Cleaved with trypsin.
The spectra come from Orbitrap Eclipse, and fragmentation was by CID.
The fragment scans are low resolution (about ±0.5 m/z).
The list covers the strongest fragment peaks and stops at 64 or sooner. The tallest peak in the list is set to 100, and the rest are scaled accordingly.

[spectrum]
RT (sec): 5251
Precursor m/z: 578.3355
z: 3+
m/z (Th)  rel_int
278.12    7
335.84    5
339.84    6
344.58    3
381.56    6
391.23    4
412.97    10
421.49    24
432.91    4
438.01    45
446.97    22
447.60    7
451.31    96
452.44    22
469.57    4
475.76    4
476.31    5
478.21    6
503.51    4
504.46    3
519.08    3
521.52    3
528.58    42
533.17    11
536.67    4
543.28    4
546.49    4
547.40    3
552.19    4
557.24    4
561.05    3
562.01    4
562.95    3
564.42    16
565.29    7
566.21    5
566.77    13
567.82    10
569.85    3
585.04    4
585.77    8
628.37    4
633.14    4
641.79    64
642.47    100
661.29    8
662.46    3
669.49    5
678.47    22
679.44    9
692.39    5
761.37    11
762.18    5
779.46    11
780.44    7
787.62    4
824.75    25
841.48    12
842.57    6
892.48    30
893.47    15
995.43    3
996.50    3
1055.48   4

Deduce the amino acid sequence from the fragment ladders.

The uncharged mass of the precursor at m/z 578.3355 (3+) is 1731.985 Da.

y ladder, starting at 19.018 for water plus a proton, read from the C-terminus:
y1 451.31: +432.29 = K(+304.21)
y2 564.42: +113.11 = L/I
y3 678.47: +114.05 = N
y4 841.48: +163.01 = Y
From the final y ion to the full peptide (MH+): 891.51 = an unread stretch

b fragments, read from the N-terminus, starting with one proton (1.007):
b(n) 692.39: +691.38 = an unread stretch
b(n) 779.46: +87.07 = S
b(n) 892.48: +113.02 = L/I
b(n) 1055.48: +163.00 = Y
Step from the final b ion to the whole peptide (MH+ - H2O): 659.50 = an unread stretch

Putting the steps together: [691.38]SLYNLK[TMTpro]. This is not a full sequence. Leu and Ile weigh the same, so both are written L.

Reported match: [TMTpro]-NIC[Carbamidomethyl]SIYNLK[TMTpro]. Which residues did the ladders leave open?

[TMTpro]-NIC[Carbamidomethyl] accounts for the 691.38 gap (calc. 691.365).
Its calculated mass is 1731.984 Da, and the precursor gives 1731.985.

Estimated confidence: confident
Fragment matches: a1 at 391.23 | y4-NH3 2+ at 412.97 | y4 2+ at 421.49 | b5-H2O 2+ at 438.01 | b5 2+ at 446.97 | y1 at 451.31 | y1 isotope at 452.44 | b6 2+ at 528.58 | y2 at 564.42 | y2 isotope at 565.29 | b8 2+ at 641.79 | y3 at 678.47 | y3 isotope at 679.44 | b3 at 692.39 | b4-H2O at 761.37 | b4-H2O isotope at 762.18 | b4 at 779.46 | y4 at 841.48 | y4 isotope at 842.57 | b5 at 892.48 | b5 isotope at 893.47 | b6 at 1055.48